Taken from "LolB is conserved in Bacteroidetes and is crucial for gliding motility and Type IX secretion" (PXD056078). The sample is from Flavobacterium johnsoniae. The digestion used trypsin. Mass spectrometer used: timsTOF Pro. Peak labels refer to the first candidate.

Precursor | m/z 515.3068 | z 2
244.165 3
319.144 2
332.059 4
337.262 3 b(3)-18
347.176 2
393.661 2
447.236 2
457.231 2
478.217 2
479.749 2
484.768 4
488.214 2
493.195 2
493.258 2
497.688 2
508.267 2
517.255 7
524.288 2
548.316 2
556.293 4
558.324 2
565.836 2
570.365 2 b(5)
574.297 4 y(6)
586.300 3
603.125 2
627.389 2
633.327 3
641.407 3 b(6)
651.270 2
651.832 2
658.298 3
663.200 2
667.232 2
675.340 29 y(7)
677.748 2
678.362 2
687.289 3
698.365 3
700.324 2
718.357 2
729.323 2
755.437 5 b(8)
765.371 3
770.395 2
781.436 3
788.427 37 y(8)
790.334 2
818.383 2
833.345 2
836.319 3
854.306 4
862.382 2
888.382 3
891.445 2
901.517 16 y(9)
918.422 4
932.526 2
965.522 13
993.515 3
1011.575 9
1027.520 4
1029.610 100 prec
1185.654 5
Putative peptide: KLITNAGGQK 0.99
PTMs: none
Mass error: +1.2 ppm
From protein: DUF4393 domain-containing protein (Fjoh_4287, A5FBW8)
Organism: Flavobacterium johnsoniae
Order not shown by the fragments: Q9-K10